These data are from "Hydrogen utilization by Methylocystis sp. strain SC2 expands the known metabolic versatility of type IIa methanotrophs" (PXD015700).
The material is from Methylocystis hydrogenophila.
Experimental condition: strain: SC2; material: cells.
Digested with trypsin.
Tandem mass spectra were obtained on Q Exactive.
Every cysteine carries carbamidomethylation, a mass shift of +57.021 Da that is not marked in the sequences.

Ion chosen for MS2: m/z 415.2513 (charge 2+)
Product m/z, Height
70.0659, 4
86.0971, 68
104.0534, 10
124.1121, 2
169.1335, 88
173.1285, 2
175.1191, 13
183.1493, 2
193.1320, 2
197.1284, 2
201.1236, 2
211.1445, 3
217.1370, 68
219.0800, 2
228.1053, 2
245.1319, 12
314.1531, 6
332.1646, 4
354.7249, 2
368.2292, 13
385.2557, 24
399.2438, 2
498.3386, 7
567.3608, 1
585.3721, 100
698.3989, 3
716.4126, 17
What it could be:
1) LMSLPLR (99%)
Elemental formula: C37H68N10O9S
Calculated monoisotopic mass: 828.4891 Da
Matched intensity: 78%
Bonds covered: 5 of 6
Precursor neutral mass: 828.488 Da
Residues whose order the peaks leave open: P5-L6
Fragment ions:
70.0659,Imm-P
86.0971,Imm-L/I
104.0534,Imm-M
173.1285,internal SL-CO
175.1191,y_1
183.1493,internal LP-CO
201.1236,internal SL
211.1445,internal LP
217.1370,a_2
219.0800,internal MS
245.1319,b_2
314.1531,b_3-H2O
332.1646,b_3
368.2292,y_3-NH3
385.2557,y_3
498.3386,y_4
567.3608,y_5-H2O
585.3721,y_5
698.3989,y_6-H2O
716.4126,y_6